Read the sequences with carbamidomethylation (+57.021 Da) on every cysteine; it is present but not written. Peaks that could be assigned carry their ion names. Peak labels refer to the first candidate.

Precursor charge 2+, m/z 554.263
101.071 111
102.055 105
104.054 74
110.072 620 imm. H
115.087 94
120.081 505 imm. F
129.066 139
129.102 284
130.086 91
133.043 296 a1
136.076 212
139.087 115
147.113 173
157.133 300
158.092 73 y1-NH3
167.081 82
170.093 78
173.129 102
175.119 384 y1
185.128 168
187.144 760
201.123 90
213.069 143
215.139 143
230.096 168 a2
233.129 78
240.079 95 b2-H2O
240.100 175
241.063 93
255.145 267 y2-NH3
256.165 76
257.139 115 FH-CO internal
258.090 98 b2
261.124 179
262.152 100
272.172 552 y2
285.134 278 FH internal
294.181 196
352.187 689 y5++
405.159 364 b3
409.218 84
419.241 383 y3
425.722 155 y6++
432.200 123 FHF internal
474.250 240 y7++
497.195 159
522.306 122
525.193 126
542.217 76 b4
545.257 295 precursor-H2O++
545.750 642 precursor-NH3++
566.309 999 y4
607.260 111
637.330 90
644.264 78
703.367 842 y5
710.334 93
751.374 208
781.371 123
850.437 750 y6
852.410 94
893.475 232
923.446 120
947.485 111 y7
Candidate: CPFHFFPR 0.99
Share of listed intensity explained: 61%
Cleavages seen: 7 of 7
Protein's organism: Homo sapiens
Neutral mass: 1106.511 Da
Likely co-fragmented peptide: ALAAAGYDVEK/2 at m/z 554.29, with y1 = 147.11, b2 = 185.13, b3 = 256.17, y6 = 710.33, y7 = 781.37, y8 = 852.41, y9 = 923.45

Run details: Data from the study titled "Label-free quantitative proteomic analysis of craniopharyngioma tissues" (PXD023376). Organism(s): Homo sapiens. Recorded for this sample: material: tumor tissue; clinical group: adamantinomatous craniopharyngioma. Digested with trypsin. Data were collected with HCD fragmentation on Q Exactive Plus.